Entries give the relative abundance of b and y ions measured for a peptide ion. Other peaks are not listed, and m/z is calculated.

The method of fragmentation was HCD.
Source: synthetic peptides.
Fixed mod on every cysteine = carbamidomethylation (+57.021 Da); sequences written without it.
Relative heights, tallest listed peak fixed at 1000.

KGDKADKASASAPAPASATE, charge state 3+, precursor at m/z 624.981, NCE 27
812.918 | 1000 "b18++"
249.108 | 850 "y2"
649.839 | 640 "b14++"
733.884 | 390 "b16++"
148.060 | 380 "y1"
777.400 | 310 "b17++"
863.442 | 270 "b19++"
565.794 | 150 "b12++"
575.267 | 120 "y6"
320.145 | 50 "y3"
407.177 | 40 "y4"
486.759 | 40 "b10++"
530.275 | 40 "b11++"
301.151 | 30 "b3"
698.365 | 30 "b15++"
614.320 | 20 "b13++"
615.310 | 20 "b6"
743.357 | 20 "y8"
1130.580 | 20 "b12"
1298.670 | 20 "b14"
407.725 | 10 "b8++"
429.246 | 10 "b4"
451.241 | 10 "b9++"
872.921 | 10 "y19++"

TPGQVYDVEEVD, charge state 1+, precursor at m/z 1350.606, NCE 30
761.346 | 1000 "b7"
483.256 | 880 "b5"
384.188 | 840 "b4"
860.415 | 420 "b8"
989.457 | 410 "b9"
1118.500 | 310 "b10"
646.320 | 170 "b6"
256.129 | 120 "b3"
199.108 | 100 "b2"

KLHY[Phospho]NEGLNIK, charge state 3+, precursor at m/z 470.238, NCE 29
147.113 | 1000 "y1"
544.345 | 1000 "y5"
575.258 | 529 "b9++"
379.245 | 482 "b3"
461.695 | 388 "b7++"
433.184 | 353 "b6++"
518.237 | 341 "b8++"
640.805 | 318 "y10++"
260.197 | 306 "y2"
374.240 | 306 "y3"
584.263 | 306 "y9++"
673.388 | 306 "y6"
368.663 | 294 "b5++"
487.324 | 271 "y4"
311.641 | 165 "b4++"
622.275 | 165 "b4"
787.431 | 165 "y7"
922.382 | 165 "b7"
1149.509 | 153 "b9"
244.166 | 141 "y4++"
1030.460 | 141 "y8"
190.126 | 118 "b3++"
242.186 | 118 "b2"
1035.466 | 106 "b8"
736.318 | 47 "b5"
865.360 | 47 "b6"

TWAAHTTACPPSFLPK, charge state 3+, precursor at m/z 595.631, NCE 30
785.456 | 1000 "y7"
393.231 | 560 "y7++"
688.403 | 360 "y6"
244.166 | 320 "y2"
288.134 | 310 "b2"
749.380 | 280 "y14++"
840.400 | 190 "b8"
1000.431 | 180 "b9"
678.342 | 90 "y12++"
945.486 | 90 "y8"
1016.523 | 80 "y9"
344.705 | 60 "y6++"
567.267 | 60 "b5"
769.363 | 60 "b7"
1218.619 | 60 "y11"
357.250 | 50 "y3"
473.247 | 50 "y8++"
668.315 | 50 "b6"
842.419 | 50 "y15++"
1117.571 | 50 "y10"
147.113 | 40 "y1"
591.350 | 40 "y5"
385.185 | 30 "b7++"
420.704 | 30 "b8++"
359.171 | 20 "b3"
713.861 | 20 "y13++"
504.318 | 10 "y4"